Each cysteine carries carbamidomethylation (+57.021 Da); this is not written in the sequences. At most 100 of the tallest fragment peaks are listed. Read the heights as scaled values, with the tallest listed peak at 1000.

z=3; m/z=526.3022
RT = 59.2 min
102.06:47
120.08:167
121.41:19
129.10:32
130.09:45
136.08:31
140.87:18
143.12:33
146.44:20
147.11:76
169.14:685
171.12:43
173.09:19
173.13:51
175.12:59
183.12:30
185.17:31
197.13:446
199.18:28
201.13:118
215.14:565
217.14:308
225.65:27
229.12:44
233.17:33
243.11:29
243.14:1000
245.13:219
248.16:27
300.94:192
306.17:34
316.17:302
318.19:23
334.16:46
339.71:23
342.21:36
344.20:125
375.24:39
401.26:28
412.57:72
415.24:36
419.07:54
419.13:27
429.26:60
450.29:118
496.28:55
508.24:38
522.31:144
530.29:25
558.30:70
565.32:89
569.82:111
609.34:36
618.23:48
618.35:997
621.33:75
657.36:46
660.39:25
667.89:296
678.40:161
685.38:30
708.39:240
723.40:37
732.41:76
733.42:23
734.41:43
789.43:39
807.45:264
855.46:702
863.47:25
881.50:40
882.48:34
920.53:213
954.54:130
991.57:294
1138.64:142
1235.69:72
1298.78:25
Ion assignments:
102.06	imm. E
120.08	imm. F
129.10	y1-H2O
130.09	y1-NH3
147.11	y1
169.14	int(VP-CO)
197.13	int(VP)
201.13	int(EV-CO)
215.14	a2
217.14	y3-NH3 2+
225.65	y3 2+
229.12	int(EV)
243.14	b2
245.13	int(PF)
316.17	int(PFA)
339.71	y5 2+
342.21	b3
344.20	int(VPF)
412.57	y10 3+
415.24	int(VPFA)
429.26	int(PFAL)
450.29	y3
496.28	y8 2+
558.30	int(PFALE)
565.32	y4
569.82	y9 2+
609.34	y10-H2O 2+
618.35	y10 2+
657.36	b6
660.39	y5-H2O
667.89	y11 2+
678.40	y5
723.40	y12-H2O 2+
732.41	y12 2+
789.43	y6-H2O
807.45	y6
920.53	y7
991.57	y8
1138.64	y9
1235.69	y10
Interpretation: IEVPFALELDRFK - high
Elemental formula: C75H117N17O20; Calculated monoisotopic mass: 1575.8661 Da; Intensity explained: 75%; Cleavages seen: 11 of 12

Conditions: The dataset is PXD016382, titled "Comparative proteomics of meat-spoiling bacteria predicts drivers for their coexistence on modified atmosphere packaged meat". Sample conditions: material: bacterial cells; medium: meat simulation medium; time: exponential growth phase. Peptides were produced with trypsin as the protease. Acquisition: HCD on Q Exactive HF-X.